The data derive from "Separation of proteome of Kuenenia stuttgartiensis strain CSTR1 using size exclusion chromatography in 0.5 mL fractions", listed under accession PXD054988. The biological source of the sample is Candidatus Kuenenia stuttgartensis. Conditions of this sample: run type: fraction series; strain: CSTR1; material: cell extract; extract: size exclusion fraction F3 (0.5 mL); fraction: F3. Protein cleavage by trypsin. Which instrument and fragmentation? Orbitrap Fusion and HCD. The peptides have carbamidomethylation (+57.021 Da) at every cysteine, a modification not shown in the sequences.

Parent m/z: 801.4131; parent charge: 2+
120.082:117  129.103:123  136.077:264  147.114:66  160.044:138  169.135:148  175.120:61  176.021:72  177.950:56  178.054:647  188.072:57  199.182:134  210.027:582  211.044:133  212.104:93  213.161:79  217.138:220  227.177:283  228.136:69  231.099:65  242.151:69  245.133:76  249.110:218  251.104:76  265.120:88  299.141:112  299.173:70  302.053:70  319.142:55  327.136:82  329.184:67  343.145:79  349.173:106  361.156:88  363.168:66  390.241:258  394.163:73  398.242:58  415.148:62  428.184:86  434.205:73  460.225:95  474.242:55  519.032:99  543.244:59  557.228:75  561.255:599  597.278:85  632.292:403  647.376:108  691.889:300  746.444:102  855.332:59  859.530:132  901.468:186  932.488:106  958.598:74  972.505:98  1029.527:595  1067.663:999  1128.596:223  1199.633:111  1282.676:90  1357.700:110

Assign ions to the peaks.
y1 +K	147.11
y3 +SD	349.17
y5 +PD	561.26
y6 +A	632.29
y9 +VGI	901.47
y10 +A	972.51
y11 +G	1029.53
y12 +V	1128.60
y13 +A	1199.63
y15 +GT	1357.70
b2 +IM	245.13
b5 +GTA	474.24
y1-H2O	129.10
y5-H2O	543.24
y14-H2O	1282.68
a2	217.14
int. AVG	228.14
int. GIA	242.15
int. AVGA	299.17
int. GTAV	329.18
int. MGTA	361.16
int. PDSD	415.15

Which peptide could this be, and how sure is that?
IMGTAVGAVGIAPDSDK
Assignment confidence: 99%

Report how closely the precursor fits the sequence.
The theoretical m/z is 801.4138, which gives an error of -0.9 ppm.

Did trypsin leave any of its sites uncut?
Zero.

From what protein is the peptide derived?
Glutamate synthase (NADPH) large chain (KsCSTR_24380, Q1Q3W5, Kuenenia stuttgartiensis), residues 78 to 94.

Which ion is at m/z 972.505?
Peak m/z 972.505 -> y10: the last 10 residues (AVGIAPDSDK), charge 1+.